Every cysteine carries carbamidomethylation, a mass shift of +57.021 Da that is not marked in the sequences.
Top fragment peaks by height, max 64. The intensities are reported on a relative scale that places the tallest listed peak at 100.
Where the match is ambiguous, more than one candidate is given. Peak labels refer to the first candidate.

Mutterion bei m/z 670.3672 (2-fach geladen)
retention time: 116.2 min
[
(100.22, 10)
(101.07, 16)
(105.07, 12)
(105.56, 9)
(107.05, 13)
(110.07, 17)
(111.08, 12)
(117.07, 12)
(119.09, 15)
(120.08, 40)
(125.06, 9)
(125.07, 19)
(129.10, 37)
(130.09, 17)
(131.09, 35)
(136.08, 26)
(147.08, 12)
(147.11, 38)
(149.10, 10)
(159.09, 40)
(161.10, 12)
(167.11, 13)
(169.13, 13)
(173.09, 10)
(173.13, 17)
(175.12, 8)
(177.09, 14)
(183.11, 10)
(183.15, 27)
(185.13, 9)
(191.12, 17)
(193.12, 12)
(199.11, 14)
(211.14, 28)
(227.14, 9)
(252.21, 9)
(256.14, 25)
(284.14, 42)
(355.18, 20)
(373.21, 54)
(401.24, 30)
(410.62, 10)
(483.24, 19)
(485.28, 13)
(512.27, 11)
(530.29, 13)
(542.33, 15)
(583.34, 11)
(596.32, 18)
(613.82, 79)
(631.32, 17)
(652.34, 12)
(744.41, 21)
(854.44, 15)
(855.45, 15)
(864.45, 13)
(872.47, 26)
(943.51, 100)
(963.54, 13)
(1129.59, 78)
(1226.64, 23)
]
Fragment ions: 101.07: immonium Q, 129.10: y1-H2O, 130.09: y1-NH3, 147.11: y1, 159.09: immonium W, 183.15: a2, 211.14: b2, 256.14: int PW-CO, 284.14: int PW, 355.18: int PWA, 483.24: int PWAQ, 512.27: y4-H2O, 530.29: y4, 596.32: b5, 613.82: y10^2+, 631.32: y5, 744.41: y6, 855.45: y7-NH3, 872.47: y7, 943.51: y8, 1129.59: y9, 1226.64: y10
Proposed peptides:
1) LPWAQLTE(+14.02)PE(+14.02)K 0.40

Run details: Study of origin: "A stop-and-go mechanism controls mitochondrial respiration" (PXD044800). Origin (species): Saccharomyces cerevisiae. The peptides result from digestion with trypsin. What were the spectra measured on? Orbitrap Exploris 480.